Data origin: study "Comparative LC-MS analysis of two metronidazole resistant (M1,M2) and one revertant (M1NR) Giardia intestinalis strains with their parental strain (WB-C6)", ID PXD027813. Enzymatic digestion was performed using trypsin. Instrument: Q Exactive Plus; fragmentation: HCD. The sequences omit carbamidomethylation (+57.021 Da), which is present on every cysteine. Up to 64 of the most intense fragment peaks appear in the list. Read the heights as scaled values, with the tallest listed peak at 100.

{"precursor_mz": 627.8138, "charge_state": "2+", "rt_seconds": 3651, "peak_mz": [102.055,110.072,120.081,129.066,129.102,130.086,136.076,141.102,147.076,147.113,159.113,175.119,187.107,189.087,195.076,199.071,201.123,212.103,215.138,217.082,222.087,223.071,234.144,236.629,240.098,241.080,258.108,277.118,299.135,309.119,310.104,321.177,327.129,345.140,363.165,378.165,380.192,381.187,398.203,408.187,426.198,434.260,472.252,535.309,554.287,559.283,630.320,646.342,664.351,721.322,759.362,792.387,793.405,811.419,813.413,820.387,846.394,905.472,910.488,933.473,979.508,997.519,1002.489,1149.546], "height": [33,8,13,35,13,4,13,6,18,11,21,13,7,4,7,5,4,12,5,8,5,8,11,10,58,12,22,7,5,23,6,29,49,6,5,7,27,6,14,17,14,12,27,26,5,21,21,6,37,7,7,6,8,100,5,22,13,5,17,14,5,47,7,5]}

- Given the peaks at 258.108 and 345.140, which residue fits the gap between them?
  Measured gap 87.032 versus residue mass 87.032: a match to serine (S).

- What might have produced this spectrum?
    EQSVFETLSSK | secure, 99%

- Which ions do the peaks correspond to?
  - 811.42: y7
- 240.10: b2-H2O
- 327.13: b3-H2O
- 997.52: y9
- 664.35: y6
- 102.06: a1
- 321.18: y3
- 535.31: y5
- 258.11: b2
- 159.11: internal-SV-CO
- 910.49: y8
- 426.20: b4-H2O
- 129.10: y1-H2O
- 120.08: immonium F
- 241.08: b2-NH3
- 434.26: y4
- 147.11: y1
- 234.14: y2
- 793.41: y7-H2O
- 187.11: internal-SV
- 378.17: internal-FET
- 277.12: internal-FE
- 345.14: b3
- 646.34: y6-H2O
- 554.29: y10-H2O 2+
- 215.14: internal-TL
- 979.51: y9-H2O
- 130.09: y1-NH3
- 201.12: internal-LS

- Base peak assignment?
  m/z 811.419 is due to y7, that is, the last 7 residues (FETLSSK), charge 1+.

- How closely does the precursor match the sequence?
  Referenced to the computed m/z of 627.8142, the error is -0.7 ppm.

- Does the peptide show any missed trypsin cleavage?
  None present.

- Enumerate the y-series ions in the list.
  y1, y2, y3, y4, y5, y6, y7, y8 and y9.